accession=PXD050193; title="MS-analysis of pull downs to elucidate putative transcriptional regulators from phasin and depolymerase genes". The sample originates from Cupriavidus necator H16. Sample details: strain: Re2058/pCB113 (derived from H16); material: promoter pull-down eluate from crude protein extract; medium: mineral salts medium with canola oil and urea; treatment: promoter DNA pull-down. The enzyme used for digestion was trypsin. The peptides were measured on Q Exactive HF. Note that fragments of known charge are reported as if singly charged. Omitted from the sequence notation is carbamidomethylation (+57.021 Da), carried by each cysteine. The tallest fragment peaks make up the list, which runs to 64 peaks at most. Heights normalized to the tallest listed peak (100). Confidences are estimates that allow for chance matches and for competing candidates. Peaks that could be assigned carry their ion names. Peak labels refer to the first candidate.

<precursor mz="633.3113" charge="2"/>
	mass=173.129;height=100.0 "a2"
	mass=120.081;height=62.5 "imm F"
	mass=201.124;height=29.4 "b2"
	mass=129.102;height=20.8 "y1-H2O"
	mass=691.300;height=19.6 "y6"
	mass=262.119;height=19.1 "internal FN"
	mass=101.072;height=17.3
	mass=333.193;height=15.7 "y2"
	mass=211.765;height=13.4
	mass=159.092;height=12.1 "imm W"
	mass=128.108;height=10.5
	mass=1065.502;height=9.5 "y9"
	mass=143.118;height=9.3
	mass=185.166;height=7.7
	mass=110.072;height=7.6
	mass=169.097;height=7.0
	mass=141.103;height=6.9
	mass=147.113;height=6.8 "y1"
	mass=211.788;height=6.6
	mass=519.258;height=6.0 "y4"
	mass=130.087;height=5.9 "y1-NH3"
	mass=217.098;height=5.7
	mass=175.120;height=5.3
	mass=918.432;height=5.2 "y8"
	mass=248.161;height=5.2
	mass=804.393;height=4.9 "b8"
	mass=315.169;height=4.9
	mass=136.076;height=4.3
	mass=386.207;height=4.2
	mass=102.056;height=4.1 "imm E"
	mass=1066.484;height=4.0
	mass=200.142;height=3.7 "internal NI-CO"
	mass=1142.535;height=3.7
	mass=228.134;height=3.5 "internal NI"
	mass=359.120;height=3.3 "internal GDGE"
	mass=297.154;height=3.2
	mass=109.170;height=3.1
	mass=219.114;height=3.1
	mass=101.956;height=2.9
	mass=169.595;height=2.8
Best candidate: TVFNIGDGEWK (0.99)
PTMs: none
Formula: C58H84N14O18
Calculated monoisotopic mass: 1264.6088 Da
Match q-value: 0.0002
Residues whose order the peaks leave open: T1-V2, N4-I5, G6-D7